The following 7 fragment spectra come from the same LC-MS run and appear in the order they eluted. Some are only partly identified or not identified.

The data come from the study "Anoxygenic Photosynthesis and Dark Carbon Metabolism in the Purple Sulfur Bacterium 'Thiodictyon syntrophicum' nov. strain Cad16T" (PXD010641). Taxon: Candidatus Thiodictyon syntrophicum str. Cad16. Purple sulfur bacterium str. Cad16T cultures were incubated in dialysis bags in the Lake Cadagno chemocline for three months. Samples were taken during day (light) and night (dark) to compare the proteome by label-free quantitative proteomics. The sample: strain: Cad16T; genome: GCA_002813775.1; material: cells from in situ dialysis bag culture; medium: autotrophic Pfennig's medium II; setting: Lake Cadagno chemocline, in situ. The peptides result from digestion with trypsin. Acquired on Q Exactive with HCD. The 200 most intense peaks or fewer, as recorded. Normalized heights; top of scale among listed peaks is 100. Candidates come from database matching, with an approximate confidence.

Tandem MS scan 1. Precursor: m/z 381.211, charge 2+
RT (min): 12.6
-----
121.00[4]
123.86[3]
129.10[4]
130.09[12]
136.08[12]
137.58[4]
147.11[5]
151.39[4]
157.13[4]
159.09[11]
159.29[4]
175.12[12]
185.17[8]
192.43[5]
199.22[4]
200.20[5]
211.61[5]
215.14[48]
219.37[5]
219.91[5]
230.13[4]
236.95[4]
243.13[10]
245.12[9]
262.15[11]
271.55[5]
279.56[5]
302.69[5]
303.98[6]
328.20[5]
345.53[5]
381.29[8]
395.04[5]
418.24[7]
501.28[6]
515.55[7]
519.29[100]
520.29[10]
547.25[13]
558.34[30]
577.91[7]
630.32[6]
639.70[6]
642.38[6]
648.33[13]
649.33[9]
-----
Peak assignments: y1 (175.12) | y2 (262.15) | y4 (418.24) | y5 (519.29) | y6 (648.33) | b2 (243.13) | y2-NH3 (245.12) | y5-H2O (501.28) | y6-H2O (630.32) | a2 (215.14) | y5+i (520.29) | y6+i (649.33)
Candidate sequences:
#1 LETGVSR - confident

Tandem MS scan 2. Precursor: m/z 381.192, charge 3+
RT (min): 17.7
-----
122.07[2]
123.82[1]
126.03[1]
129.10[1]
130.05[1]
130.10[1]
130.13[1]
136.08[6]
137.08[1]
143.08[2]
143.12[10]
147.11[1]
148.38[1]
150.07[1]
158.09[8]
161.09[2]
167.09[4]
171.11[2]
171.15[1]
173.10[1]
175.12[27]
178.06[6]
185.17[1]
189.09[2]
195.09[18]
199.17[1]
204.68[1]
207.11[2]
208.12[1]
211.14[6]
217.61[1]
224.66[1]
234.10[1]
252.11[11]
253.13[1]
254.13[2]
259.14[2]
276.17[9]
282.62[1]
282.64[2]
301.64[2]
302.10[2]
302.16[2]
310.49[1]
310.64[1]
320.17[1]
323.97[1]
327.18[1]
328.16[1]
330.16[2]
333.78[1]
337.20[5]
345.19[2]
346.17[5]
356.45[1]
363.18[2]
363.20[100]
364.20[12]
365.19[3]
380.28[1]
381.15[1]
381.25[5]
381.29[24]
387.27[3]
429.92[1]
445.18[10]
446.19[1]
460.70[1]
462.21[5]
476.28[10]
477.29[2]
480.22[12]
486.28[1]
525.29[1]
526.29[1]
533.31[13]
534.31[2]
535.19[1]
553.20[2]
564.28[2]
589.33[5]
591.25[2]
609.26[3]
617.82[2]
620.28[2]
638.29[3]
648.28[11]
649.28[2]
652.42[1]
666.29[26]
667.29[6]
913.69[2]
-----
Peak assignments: y1 (175.12) | y2 (276.17) | y3 (363.20) | y4 (476.28) | y5 (533.31) | b2 (195.09) | b3 (252.11) | b4 (365.19) | b5 (480.22) | b6 (609.26) | b7 (666.29) | y1-NH3 (158.09) | y2-NH3 (259.14) | y3-H2O (345.19) | y3-NH3 (346.17) | y3-H2O²⁺ (173.10) | b3-H2O (234.10) | b5-H2O (462.21) | b6-H2O (591.25) | b7-H2O (648.28) | a2 (167.09) | a4 (337.20) | a7 (638.29) | internal GL-CO (143.12) | internal ST-CO (161.09) | internal GL (171.11) | internal ST (189.09) | internal DEG (302.10) | y3+i (364.20) | y4+i (477.29) | y5+i (534.31) | b7-H2O+i (649.28) | b7+i (667.29)
Candidate sequences:
#1 GHGLDEGISTR - confident

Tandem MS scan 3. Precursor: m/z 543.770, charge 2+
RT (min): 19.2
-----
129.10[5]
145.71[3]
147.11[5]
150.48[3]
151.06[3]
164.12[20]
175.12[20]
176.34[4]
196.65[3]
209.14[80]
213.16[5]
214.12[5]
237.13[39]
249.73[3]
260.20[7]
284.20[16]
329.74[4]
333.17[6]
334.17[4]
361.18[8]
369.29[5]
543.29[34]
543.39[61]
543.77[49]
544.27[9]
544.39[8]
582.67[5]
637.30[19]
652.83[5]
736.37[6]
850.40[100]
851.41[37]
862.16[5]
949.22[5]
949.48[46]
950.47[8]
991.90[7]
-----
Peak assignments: y1 (175.12) | y3 (361.18) | y5 (637.30) | y6 (736.37) | y7 (850.40) | y8 (949.48) | b2 (237.13) | b3-H2O (333.17) | a2 (209.14) | p²⁺ (543.77) | internal VN (214.12) | p²⁺+i (544.27) | y7+i (851.41) | y8+i (950.47)
Candidate sequences:
#1 HVNVFEGER - confident

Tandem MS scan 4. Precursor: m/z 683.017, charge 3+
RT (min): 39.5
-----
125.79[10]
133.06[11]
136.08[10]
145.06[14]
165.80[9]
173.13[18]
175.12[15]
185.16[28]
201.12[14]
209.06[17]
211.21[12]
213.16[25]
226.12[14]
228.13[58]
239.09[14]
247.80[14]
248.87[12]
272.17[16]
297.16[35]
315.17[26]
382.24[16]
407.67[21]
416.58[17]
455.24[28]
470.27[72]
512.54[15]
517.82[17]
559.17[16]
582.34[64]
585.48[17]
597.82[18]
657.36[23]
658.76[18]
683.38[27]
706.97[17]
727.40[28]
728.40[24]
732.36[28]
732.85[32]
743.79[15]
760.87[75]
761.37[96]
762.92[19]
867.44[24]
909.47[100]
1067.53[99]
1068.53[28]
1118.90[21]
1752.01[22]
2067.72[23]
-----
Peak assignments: y1 (175.12) | y2 (272.17) | y4 (470.27) | y9 (1067.53) | y13²⁺ (732.36) | y14²⁺ (760.87) | b2 (228.13) | b3 (315.17) | b3-H2O (297.16) | immonium Y (136.08) | y13²⁺+i (732.85) | y14²⁺+i (761.37) | y9+i (1068.53)
Candidate sequences:
#1 VQSLVGPGQNPHAYEPTPR - probable

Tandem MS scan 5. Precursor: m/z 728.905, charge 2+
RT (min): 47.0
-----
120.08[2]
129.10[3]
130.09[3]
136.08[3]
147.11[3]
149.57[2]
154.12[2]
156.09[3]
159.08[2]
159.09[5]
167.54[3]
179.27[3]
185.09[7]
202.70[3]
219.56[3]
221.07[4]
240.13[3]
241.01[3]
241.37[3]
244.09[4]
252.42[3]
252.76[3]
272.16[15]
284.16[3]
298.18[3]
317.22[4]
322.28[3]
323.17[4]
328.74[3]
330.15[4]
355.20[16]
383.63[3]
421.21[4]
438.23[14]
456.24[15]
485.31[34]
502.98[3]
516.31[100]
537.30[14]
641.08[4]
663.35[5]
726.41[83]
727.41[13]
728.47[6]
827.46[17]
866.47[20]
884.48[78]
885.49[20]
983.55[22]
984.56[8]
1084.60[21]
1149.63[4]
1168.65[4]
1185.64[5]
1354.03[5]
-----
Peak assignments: y1 (147.11) | y3 (317.22) | y5 (485.31) | y8 (726.41) | y9 (827.46) | y10 (884.48) | y11 (983.55) | y12 (1084.60) | y13 (1185.64) | b2 (159.08) | b3 (272.16) | y1-H2O (129.10) | y1-NH3 (130.09) | y10-H2O (866.47) | b4-H2O (355.20) | b5-H2O (456.24) | internal SP (185.09) | y10+i (885.49) | y11+i (984.56)
Candidate sequences:
#1 TGLTTVGTPGSPAGLK - confident

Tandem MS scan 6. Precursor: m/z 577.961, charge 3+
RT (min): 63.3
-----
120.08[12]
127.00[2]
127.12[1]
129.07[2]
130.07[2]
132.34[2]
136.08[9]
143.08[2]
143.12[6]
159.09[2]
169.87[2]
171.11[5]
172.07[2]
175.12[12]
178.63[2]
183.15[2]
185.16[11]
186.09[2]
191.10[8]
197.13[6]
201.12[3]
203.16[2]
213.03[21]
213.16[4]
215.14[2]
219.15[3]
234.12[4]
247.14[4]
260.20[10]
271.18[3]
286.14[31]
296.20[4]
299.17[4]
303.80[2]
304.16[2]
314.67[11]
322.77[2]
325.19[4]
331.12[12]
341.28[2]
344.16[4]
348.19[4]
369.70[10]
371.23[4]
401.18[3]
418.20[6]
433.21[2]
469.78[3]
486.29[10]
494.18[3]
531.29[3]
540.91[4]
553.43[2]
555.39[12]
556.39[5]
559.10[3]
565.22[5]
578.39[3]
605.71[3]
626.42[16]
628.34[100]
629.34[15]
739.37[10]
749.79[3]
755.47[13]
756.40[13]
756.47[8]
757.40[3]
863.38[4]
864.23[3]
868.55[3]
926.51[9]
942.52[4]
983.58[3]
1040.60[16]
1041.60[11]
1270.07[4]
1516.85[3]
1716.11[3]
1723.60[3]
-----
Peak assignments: y1 (175.12) | y2 (304.16) | y3 (418.20) | y4 (531.29) | y5 (628.34) | y5²⁺ (314.67) | y6 (756.40) | y8 (926.51) | b3 (331.12) | b4 (494.18) | b5 (565.22) | b9 (863.38) | y3-NH3 (401.18) | y6-NH3 (739.37) | y6-H2O²⁺ (369.70) | internal GA (129.07) | internal GAG (186.09) | internal GLQ (299.17) | internal PLN (325.19) | internal YAL (348.19) | immonium Y (136.08) | y5+i (629.34) | y6+i (757.40)
Candidate sequences:
#1 TNDYALGAGLQPLNER - confident
Further peaks fit a co-eluting peptide: IGDLEAPVVLK, charge 2, m/z 577.35; its peaks: b2 (171.11) | y2 (260.20) | b3 (286.14) | y5 (555.39) | y6 (626.42) | y7 (755.47) | y8 (868.55) | y9 (983.58) | y10 (1040.60)

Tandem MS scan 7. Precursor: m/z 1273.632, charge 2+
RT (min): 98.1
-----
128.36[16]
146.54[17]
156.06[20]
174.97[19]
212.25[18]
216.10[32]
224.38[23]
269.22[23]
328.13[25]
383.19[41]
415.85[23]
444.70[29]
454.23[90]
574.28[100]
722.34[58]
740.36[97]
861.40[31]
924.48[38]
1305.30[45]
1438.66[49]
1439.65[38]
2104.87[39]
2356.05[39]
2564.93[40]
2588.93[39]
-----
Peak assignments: y6 (574.28) | y15 (1438.66) | b4 (383.19) | b5 (454.23) | b8 (740.36) | b10 (924.48) | b8-H2O (722.34) | internal NT (216.10)
Candidate sequences:
#1 [-17.0265]-QVTAAANTIAAIANSGM[+15.9949]GALFGPGTDK - possible